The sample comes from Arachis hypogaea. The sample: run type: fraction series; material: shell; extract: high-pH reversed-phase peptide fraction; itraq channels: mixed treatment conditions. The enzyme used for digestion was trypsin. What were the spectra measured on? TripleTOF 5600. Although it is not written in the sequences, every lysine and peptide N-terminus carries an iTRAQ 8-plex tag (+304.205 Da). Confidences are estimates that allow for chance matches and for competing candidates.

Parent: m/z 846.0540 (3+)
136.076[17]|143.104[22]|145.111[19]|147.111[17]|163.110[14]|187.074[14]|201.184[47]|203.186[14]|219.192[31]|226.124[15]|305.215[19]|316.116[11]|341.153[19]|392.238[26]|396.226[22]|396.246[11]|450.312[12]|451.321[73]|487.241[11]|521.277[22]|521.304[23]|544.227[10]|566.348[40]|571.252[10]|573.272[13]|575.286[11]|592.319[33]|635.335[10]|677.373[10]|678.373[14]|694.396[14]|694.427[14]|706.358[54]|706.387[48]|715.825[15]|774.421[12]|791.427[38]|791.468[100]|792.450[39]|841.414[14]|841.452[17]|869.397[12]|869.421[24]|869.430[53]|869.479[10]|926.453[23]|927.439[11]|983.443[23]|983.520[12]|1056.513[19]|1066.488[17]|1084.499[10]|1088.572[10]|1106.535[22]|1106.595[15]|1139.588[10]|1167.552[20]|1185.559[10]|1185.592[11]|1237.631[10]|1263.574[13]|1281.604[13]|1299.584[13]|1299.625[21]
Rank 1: SEANYGGTTNMGEEPQDK
Estimated confidence: secure
Chemical formula: C91[13C]14H166N28[15N]2O40S
Theoretical neutral mass: 2535.2009 Da
Explained intensity: 47%
Bonds covered: 14 of 17
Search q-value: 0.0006
Observed mass: 2535.140 Da
Order taken from the database: G7-T8, G12-E14
Explained peaks: y1 (451.321), y2 (566.348), y3 (694.396), y4 (791.468), y4^2+ (396.226), y7 (1106.535), b1 (392.238), b2 (521.277), b3 (592.319), b4 (706.358), b5 (869.430), b6 (926.453), b8 (1084.499), b9 (1185.559), b10 (1299.625), y3-NH3 (677.373), y4-NH3 (774.421), y7-H2O (1088.572), b8-H2O (1066.488), b9-H2O (1167.552), b10-H2O (1281.604), a8 (1056.513), imm(Y) (136.076)